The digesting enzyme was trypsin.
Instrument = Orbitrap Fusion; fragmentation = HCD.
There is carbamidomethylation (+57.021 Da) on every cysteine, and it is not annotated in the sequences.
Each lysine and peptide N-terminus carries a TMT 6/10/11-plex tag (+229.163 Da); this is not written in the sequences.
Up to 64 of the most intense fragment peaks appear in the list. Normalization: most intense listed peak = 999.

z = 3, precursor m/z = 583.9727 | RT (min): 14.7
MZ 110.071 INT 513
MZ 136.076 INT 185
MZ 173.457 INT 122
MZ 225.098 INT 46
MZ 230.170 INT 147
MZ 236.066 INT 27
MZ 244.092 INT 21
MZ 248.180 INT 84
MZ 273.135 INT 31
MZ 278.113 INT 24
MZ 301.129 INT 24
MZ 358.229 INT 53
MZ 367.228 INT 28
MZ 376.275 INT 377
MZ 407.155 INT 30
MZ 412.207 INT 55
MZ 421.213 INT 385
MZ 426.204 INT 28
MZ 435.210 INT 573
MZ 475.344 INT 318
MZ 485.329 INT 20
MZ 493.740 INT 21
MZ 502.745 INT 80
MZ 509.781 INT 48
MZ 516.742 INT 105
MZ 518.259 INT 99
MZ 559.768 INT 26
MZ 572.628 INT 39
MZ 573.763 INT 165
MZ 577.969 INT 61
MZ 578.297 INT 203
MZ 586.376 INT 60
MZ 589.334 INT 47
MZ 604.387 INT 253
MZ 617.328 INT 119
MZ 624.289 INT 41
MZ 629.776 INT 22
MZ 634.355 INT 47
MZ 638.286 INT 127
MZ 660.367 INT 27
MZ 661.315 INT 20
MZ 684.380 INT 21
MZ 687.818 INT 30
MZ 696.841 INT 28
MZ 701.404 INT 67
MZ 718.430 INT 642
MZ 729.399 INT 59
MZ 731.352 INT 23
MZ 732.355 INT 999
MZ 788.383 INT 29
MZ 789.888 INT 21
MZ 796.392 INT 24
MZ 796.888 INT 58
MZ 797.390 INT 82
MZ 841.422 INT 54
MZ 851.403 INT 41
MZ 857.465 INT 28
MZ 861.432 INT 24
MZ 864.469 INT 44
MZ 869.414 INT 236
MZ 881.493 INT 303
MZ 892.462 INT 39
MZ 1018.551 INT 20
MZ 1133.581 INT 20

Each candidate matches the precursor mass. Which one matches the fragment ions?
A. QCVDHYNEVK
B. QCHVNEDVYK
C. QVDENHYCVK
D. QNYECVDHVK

Answer: A (QCVDHYNEVK). Matched fragment ions of the b and y series: 19 for A, 5 for B, 6 for C and 6 for D.

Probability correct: 99%
Assigned peaks: 110.071 is Imm-H; 136.076 is Imm-Y; 230.170 is intact tag; 244.092 is internal NE; 273.135 is internal HY-CO; 278.113 is internal YN; 301.129 is internal HY; 358.229 is b1; 376.275 is y1; 407.155 is internal YNE; 426.204 is b5-H2O²⁺; 435.210 is b5²⁺; 475.344 is y2; 509.781 is y6²⁺; 516.742 is b6²⁺; 518.259 is b2; 573.763 is b7²⁺; 577.969 is precursor-H2O³⁺; 578.297 is precursor-NH3³⁺; 586.376 is y3-H2O; 589.334 is a3; 604.387 is y3; 617.328 is b3; 629.776 is b8-NH3²⁺; 638.286 is b8²⁺; 687.818 is b9²⁺; 696.841 is y9²⁺; 701.404 is y4-NH3; 718.430 is y4; 732.355 is b4; 841.422 is a5; 851.403 is b5-H2O; 864.469 is y5-NH3; 869.414 is b5; 881.493 is y5; 1018.551 is y6; 1133.581 is y7